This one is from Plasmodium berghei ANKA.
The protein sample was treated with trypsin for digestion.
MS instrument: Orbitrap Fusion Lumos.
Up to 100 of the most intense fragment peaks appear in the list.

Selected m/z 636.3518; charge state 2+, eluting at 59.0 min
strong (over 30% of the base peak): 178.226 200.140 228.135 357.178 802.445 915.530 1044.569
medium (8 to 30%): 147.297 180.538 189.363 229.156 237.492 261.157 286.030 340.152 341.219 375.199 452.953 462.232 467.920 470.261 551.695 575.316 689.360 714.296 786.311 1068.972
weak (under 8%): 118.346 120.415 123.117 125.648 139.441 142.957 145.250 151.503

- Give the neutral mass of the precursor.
  Taking the proton mass 1.00728 off the m/z and then multiplying by 2 gives 1270.689 Da.

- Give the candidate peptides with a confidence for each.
  NLEILNLSNNK 99%

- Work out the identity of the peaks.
  a2	200.140
b2	228.135
y7	802.445
y8	915.530
y9	1044.569
b3	357.178
y4	462.232
y6	689.360
y5	575.316
b4	470.261
y3	375.199
int. ILN	341.219
b3-NH3	340.152
y2	261.157

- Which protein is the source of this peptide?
  Leucine-rich repeat protein (PBANKA_1012500, A0A509AN43), residues 1301 to 1311.

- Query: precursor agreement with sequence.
  Error +0.7 ppm vs. calculated m/z 636.3513.

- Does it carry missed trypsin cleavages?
  It has none.